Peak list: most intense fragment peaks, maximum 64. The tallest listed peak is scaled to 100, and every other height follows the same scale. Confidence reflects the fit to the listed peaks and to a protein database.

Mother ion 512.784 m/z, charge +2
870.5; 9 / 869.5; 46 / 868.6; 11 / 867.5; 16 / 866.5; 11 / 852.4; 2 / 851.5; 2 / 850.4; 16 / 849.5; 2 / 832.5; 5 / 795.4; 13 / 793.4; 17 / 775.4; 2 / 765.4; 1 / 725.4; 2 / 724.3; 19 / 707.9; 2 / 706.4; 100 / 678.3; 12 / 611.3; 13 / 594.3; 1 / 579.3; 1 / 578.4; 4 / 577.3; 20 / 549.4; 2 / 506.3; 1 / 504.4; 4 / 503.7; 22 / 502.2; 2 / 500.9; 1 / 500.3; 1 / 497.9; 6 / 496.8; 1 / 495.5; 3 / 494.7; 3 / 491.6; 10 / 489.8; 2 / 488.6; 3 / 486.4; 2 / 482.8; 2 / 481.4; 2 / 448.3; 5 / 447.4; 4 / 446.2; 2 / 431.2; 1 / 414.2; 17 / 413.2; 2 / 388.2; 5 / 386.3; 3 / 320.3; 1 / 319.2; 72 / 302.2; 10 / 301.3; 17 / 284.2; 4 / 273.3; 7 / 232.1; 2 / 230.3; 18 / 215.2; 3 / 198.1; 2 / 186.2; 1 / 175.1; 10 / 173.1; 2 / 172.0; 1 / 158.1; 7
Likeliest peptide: [+229.1629]-ALYESGR, 99%
Formula: C42[13C]4H74N11[15N]O14
Theoretical neutral mass: 1023.5552 Da
Bond coverage: 6 of 6
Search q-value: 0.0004
From protein: Actin-binding protein F (PAPYR_115, A0ABQ8UXR4)
Species: Paratrimastix pyriformis
Neutral mass: 1023.553 Da
Residues whose order the peaks leave open: none
Assigned peaks:
ion	m/z
y1-NH3	158.1
y1	175.1
y2-NH3	215.2
a1	273.3
b1	301.3
y3	319.2
a2	386.3
b2	414.2
y4	448.3
p-H2O++	503.7
b3	577.3
b3 iso1	578.4
y5	611.3
b4	706.4
y6	724.3
y6 iso1	725.4
b5	793.4
b6-H2O	832.5
b6	850.4
b6 iso1	851.5

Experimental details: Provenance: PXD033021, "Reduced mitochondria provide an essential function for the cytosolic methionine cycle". Organism of origin: Paratrimastix pyriformis. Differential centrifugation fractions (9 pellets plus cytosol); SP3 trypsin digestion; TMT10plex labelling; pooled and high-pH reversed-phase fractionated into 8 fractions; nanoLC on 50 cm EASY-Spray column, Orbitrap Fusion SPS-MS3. The sample: material: cells; tmt channels: differential centrifugation subcellular fractions (LOPIT). Proteins were proteolysed with trypsin. Which instrument and fragmentation? Orbitrap Fusion and CID. MS2 resolution: low (0.5 m/z tolerance).